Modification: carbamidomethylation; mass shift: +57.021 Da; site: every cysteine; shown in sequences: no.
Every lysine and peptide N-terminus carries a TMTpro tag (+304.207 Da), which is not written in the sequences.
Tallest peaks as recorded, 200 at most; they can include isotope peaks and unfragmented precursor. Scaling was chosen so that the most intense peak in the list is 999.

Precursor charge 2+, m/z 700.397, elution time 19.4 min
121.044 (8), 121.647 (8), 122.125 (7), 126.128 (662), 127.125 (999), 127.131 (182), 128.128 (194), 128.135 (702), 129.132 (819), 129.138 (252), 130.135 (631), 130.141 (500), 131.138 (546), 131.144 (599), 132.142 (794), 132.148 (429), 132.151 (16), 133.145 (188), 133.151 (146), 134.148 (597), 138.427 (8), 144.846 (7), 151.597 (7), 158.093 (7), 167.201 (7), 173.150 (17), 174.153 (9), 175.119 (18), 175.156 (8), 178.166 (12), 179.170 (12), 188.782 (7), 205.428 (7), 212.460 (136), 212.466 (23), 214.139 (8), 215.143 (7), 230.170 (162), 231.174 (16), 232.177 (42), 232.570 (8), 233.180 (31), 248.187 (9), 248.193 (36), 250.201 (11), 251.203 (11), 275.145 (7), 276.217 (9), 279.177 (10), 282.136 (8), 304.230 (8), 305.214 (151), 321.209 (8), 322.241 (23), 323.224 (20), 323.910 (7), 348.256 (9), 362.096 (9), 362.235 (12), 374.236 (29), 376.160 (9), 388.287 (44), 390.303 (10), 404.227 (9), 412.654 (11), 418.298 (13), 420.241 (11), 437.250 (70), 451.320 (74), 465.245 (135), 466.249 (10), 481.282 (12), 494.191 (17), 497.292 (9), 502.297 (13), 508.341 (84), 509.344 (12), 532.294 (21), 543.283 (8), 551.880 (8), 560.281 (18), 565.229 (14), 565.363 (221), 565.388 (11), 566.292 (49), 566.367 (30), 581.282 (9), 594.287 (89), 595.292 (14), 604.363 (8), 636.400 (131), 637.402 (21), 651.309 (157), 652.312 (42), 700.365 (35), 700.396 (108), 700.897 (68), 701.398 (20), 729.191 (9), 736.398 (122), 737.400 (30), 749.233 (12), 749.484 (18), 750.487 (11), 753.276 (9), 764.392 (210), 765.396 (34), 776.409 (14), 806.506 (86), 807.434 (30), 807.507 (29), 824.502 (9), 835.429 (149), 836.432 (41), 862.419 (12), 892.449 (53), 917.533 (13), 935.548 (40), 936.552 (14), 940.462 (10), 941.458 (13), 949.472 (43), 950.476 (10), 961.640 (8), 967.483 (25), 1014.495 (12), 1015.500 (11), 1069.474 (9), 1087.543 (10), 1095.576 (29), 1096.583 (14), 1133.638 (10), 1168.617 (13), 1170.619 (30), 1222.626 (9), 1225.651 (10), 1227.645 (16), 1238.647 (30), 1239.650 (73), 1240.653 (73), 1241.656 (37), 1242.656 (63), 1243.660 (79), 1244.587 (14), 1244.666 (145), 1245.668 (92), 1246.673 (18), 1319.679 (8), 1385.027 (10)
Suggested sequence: CEGLAGGK
Certainty: 0.99
Formula: C47[13C]14H104N12[15N]4O18S
Cleavages seen: 7 of 7
Precursor neutral mass: 1398.779 Da
Residues the ladder does not order: none
Fragment assignments: [(127.125, "reporter"), (129.132, "reporter"), (132.142, "reporter"), (128.135, "reporter"), (126.128, "reporter"), (130.135, "reporter"), (131.144, "reporter"), (134.148, "reporter"), (131.138, "reporter"), (130.141, "reporter"), (132.148, "reporter"), (129.138, "reporter"), (565.363, "y3"), (764.392, "b4"), (128.128, "reporter"), (133.145, "reporter"), (127.131, "reporter"), (651.309, "b3"), (305.214, "intact tag"), (835.429, "b5"), (133.151, "reporter"), (465.245, "b1"), (636.400, "y4"), (736.398, "a4"), (700.396, "p²⁺"), (594.287, "b2"), (806.506, "y6"), (508.341, "y2"), (451.320, "y1"), (437.250, "a1"), (700.897, "p²⁺ 13C"), (892.449, "b6"), (566.292, "a2"), (949.472, "b7"), (652.312, "b3 13C"), (836.432, "b5 13C"), (935.548, "y7"), (765.396, "b4 13C"), (737.400, "a4 13C"), (807.434, "a5"), (566.367, "y3 13C"), (807.507, "y6 13C"), (637.402, "y4 13C"), (701.398, "p²⁺ 13C2"), (749.484, "y5"), (132.151, "reporter"), (936.552, "y7 13C"), (595.292, "b2 13C"), (917.533, "y7-H2O"), (509.344, "y2 13C"), (750.487, "y5 13C"), (466.249, "b1 13C"), (950.476, "b7 13C")]

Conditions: Taxon: Rattus norvegicus. Sample conditions: material: whole brain. Digestion was done with trypsin. Instrument used: Orbitrap Fusion. Fragmentation used: HCD.